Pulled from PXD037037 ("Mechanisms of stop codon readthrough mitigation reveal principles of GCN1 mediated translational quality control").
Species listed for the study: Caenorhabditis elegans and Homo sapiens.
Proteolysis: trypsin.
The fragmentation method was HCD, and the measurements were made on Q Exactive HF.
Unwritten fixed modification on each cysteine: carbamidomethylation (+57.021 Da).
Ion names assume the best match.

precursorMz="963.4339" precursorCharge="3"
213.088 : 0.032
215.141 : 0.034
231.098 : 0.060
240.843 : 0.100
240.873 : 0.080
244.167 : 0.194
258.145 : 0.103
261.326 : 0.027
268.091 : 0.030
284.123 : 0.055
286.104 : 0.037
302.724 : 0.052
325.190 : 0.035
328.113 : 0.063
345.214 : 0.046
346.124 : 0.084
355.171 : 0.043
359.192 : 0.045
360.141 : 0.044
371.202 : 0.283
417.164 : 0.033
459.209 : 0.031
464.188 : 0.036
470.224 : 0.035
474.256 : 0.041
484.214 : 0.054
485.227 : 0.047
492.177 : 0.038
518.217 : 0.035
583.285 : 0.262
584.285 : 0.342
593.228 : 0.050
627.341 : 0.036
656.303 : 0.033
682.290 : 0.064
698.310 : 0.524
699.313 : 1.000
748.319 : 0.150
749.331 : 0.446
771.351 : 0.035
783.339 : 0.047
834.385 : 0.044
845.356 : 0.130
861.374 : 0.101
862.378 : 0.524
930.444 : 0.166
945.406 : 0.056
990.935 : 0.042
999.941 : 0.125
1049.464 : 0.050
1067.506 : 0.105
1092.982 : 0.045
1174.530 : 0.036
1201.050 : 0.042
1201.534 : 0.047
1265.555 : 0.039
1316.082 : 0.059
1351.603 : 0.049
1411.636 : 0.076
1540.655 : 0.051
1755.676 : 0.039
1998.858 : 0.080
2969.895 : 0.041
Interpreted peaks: [(244.167, "y2 +PK"), (345.214, "y3 +T"), (474.256, "y4 +E"), (930.444, "y8"), (1067.506, "y9 +H"), (1411.636, "y12 +NTE"), (1540.655, "y13 +E"), (1998.858, "y17"), (999.941, "y17++"), (1049.464, "y18++ +V"), (1092.982, "y19++ +S"), (1201.050, "y21++ +DT"), (1265.555, "y22++ +E"), (1316.082, "y23++ +T"), (1351.603, "y24++ +A"), (258.145, "b3 +SVA"), (359.192, "b4 +T"), (990.935, "y17-H2O++"), (470.224, "b5-H2O"), (328.113, "internal TED-H2O"), (346.124, "internal TED"), (360.141, "internal TEE"), (417.164, "internal ATED"), (459.209, "internal VTEE")]
Best hit: SVATEDTSVTEEVENTEHPTEEETPK (confidence 0.99)
Elemental formula: C118H186N30O54
Error: +2.4 ppm
Intensity explained: 24%
Taxon: Caenorhabditis elegans
Order not shown by the fragments: S1-V2, D6-T7, T10-V13, N15-E17, P19-E22, P25-K26